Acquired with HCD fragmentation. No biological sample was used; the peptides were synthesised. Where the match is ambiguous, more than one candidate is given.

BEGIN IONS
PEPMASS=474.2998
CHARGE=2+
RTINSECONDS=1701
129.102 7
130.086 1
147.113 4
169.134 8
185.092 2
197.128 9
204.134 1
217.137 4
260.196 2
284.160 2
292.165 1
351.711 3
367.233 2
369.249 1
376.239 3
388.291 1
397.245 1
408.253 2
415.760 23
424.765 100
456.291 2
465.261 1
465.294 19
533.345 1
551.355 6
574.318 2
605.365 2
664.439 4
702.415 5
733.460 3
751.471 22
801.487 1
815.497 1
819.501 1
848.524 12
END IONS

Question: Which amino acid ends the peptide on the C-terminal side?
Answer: K = lysine.

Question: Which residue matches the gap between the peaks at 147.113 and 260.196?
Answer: The separation is 113.083, consistent with leucine or isoleucine (L/I) at residue mass 113.084.

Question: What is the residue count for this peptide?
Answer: Its length is 8 residues.

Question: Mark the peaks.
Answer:
129.102	y1-H2O
130.086	y1-NH3
147.113	y1
169.134	a2
185.092	internal-PS
197.128	b2
260.196	y2
284.160	b3
292.165	internal-YK
367.233	y6-H2O^2+
369.249	a4
376.239	y6^2+
388.291	y3
397.245	b4
415.760	y7-H2O^2+
424.765	y7^2+
465.294	precursor-H2O^2+
533.345	y4-H2O
551.355	y4
664.439	y5
702.415	internal-PSIYKL
733.460	y6-H2O
751.471	y6
801.487	b7
848.524	y7

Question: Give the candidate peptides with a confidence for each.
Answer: VPSIYKLK (near certain)

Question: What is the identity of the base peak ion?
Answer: The peak at m/z 424.765 belongs to y7^2+, i.e. the last 7 residues (PSIYKLK), charge 2+.

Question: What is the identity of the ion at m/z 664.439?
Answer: That peak, m/z 664.439, is y5: the last 5 residues (IYKLK), charge 1+.

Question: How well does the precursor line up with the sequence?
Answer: The theoretical m/z is 474.2999, which gives an error of -0.1 ppm.

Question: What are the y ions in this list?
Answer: y1, y2, y3, y4, y5, y6 and y7.